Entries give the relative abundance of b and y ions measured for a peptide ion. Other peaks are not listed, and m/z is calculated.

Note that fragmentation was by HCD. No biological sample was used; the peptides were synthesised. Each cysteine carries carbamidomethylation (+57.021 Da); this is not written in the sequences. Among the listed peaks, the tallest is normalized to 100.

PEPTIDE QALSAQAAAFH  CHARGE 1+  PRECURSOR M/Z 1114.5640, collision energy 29
(445.219, 100%) "y4"
(516.257, 95%) "y5"
(156.077, 82%) "y1"
(374.182, 81%) "y3"
(303.145, 76%) "y2"
(812.426, 65%) "b9"
(741.389, 53%) "b8"
(471.256, 44%) "b5"
(802.384, 41%) "y8"
(670.352, 38%) "b7"
(715.352, 37%) "y7"
(644.315, 36%) "y6"
(959.495, 36%) "b10"
(915.468, 26%) "y9"
(200.103, 24%) "b2"
(313.187, 24%) "b3"
(599.315, 22%) "b6"
(400.219, 18%) "b4"
(986.505, 6%) "y10"

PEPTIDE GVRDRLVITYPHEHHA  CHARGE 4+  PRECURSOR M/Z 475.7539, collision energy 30
(587.341, 100%) "b10 2+"
(558.634, 60%) "b14 3+"
(505.809, 58%) "b9 2+"
(768.918, 45%) "b13 2+"
(364.173, 40%) "y3"
(227.114, 35%) "y2"
(493.215, 20%) "y4"
(630.274, 20%) "y5"
(455.285, 18%) "b8 2+"
(469.933, 18%) "b12 3+"
(704.396, 18%) "b12 2+"
(512.948, 15%) "b13 3+"
(727.327, 15%) "y6"
(635.867, 12%) "b11 2+"
(292.667, 8%) "b5 2+"
(428.225, 8%) "b4"
(315.641, 5%) "y5 2+"
(398.743, 5%) "b7 2+"
(491.597, 5%) "y12 3+"
(604.320, 5%) "b15 3+"
(837.447, 5%) "b14 2+"
(552.765, 2%) "y9 2+"

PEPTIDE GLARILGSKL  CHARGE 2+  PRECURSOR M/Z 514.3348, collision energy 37
(768.473, 100%) "b8"
(681.441, 78%) "b7"
(398.251, 57%) "b4"
(624.419, 47%) "b6"
(260.197, 34%) "y2"
(896.568, 31%) "b9"
(511.335, 29%) "b5"
(132.102, 22%) "y1"
(171.113, 20%) "b2"
(857.557, 17%) "y8"
(404.250, 11%) "y4"
(242.150, 5%) "b3"
(347.229, 5%) "y3"
(341.224, 2%) "b7 2+"
(429.282, 2%) "y8 2+"
(448.787, 2%) "b9 2+"

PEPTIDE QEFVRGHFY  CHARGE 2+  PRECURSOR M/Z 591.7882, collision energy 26
(501.251, 100%) "b8 2+"
(854.427, 79%) "b7"
(329.150, 73%) "y2"
(925.468, 70%) "y7"
(427.717, 54%) "b7 2+"
(258.108, 26%) "b2"
(679.331, 20%) "y5"
(778.399, 19%) "y6"
(1054.510, 14%) "y8"
(182.081, 10%) "y1"
(463.238, 9%) "y7 2+"
(523.230, 8%) "y4"
(527.759, 8%) "y8 2+"
(660.346, 6%) "b5"
(466.208, 5%) "y3"
(717.368, 5%) "b6"
(1001.495, 3%) "b8"

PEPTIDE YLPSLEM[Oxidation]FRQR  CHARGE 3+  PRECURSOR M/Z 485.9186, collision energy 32
(590.301, 100%) "y9 2+"
(541.774, 50%) "y8 2+"
(498.258, 15%) "y7 2+"
(277.155, 9%) "b2"
(175.119, 6%) "y1"
(377.195, 4%) "y5 2+"
(303.178, 2%) "y2"
(441.716, 2%) "y6 2+"

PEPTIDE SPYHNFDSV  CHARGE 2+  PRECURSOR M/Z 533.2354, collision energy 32
(205.118, 100%) "y2"
(861.353, 73%) "b7"
(118.086, 70%) "y1"
(431.180, 63%) "b7 2+"
(599.257, 40%) "b5"
(485.214, 37%) "b4"
(746.326, 32%) "b6"
(948.385, 27%) "b8"
(185.092, 20%) "b2"
(718.315, 16%) "y6"
(474.696, 15%) "b8 2+"
(373.666, 7%) "b6 2+"
(581.257, 6%) "y5"
(881.379, 6%) "y7"
(300.132, 5%) "b5 2+"
(348.155, 4%) "b3"
(489.719, 4%) "y8 2+"
(320.145, 3%) "y3"
(978.432, 2%) "y8"

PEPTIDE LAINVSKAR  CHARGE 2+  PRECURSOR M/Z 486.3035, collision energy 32
(674.394, 100%) "y6"
(461.283, 49%) "y4"
(787.478, 48%) "y7"
(560.352, 37%) "y5"
(185.128, 34%) "b2"
(394.243, 34%) "y7 2+"
(429.761, 26%) "y8 2+"
(337.701, 18%) "y6 2+"
(858.516, 17%) "y8"
(175.119, 10%) "y1"
(374.251, 6%) "y3"
(412.255, 6%) "b4"
(298.213, 5%) "b3"
(246.156, 4%) "y2"
(280.679, 2%) "y5 2+"
(511.324, 2%) "b5"

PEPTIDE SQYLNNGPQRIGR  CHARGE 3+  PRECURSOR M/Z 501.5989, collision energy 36
(644.349, 100%) "y11 2+"
(562.818, 48%) "y10 2+"
(216.098, 37%) "b2"
(506.276, 34%) "y9 2+"
(175.119, 12%) "y1"
(449.254, 11%) "y8 2+"
(232.140, 8%) "y2"
(392.233, 7%) "y7 2+"
(636.328, 7%) "b11 2+"
(345.224, 6%) "y3"
(363.722, 3%) "y6 2+"
(379.161, 3%) "b3"
(708.379, 1%) "y12 2+"

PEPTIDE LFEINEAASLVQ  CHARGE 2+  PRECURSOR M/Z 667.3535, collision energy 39
(390.202, 100%) "b3"
(261.160, 89%) "b2"
(147.076, 85%) "y1"
(746.372, 51%) "b6"
(817.409, 24%) "b7"
(503.286, 19%) "b4"
(617.329, 18%) "b5"
(246.145, 16%) "y2"
(888.446, 12%) "b8"

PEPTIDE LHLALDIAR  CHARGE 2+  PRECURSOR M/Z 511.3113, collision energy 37
(251.150, 100%) "b2"
(771.472, 73%) "y7"
(658.388, 54%) "y6"
(359.240, 36%) "y3"
(175.119, 18%) "y1"
(364.234, 18%) "b3"
(454.769, 16%) "y8 2+"
(587.351, 11%) "y5"
(474.267, 6%) "y4"
(246.156, 3%) "y2"
(435.271, 2%) "b4"
(663.382, 2%) "b6"
(908.531, 2%) "y8"